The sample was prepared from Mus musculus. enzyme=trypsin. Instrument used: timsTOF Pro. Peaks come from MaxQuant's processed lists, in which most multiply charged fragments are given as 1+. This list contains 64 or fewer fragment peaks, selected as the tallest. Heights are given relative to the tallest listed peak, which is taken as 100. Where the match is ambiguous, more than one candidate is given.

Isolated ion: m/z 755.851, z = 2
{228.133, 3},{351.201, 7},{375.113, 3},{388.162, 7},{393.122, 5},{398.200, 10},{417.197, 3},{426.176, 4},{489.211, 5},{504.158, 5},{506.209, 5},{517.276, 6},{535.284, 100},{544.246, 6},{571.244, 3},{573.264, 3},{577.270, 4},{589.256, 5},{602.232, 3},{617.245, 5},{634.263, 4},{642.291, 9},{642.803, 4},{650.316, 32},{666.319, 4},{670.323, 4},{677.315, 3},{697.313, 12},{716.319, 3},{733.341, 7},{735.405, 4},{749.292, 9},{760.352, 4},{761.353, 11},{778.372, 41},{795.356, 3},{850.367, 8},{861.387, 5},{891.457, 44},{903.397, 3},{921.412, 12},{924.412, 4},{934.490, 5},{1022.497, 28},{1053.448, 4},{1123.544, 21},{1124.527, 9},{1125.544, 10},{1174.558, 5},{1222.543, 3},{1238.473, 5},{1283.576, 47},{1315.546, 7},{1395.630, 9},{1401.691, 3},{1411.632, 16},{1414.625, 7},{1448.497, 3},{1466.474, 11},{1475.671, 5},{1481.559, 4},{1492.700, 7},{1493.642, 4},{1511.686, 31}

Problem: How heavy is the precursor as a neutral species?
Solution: By the relation M = (m/z − 1.00728) × 2, M is 1509.687 Da.

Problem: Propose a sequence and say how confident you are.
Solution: VQC[+57.0215]TMLQDPSFGK, probability 99%

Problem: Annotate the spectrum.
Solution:
  351.201 y3
  535.284 y5
  650.316 y6
  778.372 y7
  891.457 y8
  1022.497 y9
  1123.544 y10
  1283.576 y11
  642.291 y11++
  1411.632 y12
  228.133 b2
  388.162 b3
  489.211 b4
  733.341 b6
  861.387 b7
  517.276 y5-H2O
  761.353 y7-NH3
  697.313 y12-H2O++
  506.209 C[+57.0215]TML internal